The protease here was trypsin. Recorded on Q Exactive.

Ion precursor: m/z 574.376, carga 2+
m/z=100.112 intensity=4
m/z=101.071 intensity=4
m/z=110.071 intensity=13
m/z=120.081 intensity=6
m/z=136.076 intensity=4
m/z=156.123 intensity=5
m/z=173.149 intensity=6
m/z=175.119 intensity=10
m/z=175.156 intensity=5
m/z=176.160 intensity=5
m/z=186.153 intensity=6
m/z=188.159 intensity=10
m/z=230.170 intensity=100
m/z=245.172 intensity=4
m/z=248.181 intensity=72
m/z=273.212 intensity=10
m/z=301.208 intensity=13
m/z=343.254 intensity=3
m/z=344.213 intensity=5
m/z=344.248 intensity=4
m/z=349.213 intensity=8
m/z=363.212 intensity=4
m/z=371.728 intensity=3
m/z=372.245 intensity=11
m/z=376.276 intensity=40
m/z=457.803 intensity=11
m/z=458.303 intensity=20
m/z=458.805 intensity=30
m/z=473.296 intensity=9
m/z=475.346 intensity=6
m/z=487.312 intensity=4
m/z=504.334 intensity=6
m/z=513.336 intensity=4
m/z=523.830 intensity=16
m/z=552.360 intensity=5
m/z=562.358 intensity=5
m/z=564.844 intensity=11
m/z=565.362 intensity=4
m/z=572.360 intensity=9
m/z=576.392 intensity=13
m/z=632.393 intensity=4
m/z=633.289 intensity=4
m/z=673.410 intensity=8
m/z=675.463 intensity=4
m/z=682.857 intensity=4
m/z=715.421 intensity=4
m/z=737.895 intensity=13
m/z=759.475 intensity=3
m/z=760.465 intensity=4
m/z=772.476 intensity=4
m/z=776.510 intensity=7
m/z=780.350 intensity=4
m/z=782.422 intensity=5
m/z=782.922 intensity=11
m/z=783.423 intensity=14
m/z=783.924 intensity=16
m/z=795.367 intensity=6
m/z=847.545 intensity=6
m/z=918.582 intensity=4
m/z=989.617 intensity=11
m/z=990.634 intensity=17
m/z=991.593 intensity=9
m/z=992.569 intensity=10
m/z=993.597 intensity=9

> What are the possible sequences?
[TMT6plex]-AATVTVK[TMT6plex]
Assignment confidence: 0.99
Other contenders: none

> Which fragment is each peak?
{"376.276": "y1", "475.346": "y2", "576.392": "y3", "675.463": "y4", "776.510": "y5", "847.545": "y6", "301.208": "b1", "372.245": "b2", "473.296": "b3", "572.360": "b4", "673.410": "b5", "772.476": "b6", "759.475": "y5-NH3", "273.212": "a1", "344.248": "a2", "230.170": "cleaved tag"}

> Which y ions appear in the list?
y1, y2, y3, y4, y5 and y6.

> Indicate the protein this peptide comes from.
Pregnancy zone protein (LOC506828, F1MJK3), residues 1289 to 1295.

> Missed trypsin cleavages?
It has none.

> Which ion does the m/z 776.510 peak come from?
Peak m/z 776.510 -> y5: the last 5 residues (TVTVK), charge 1+.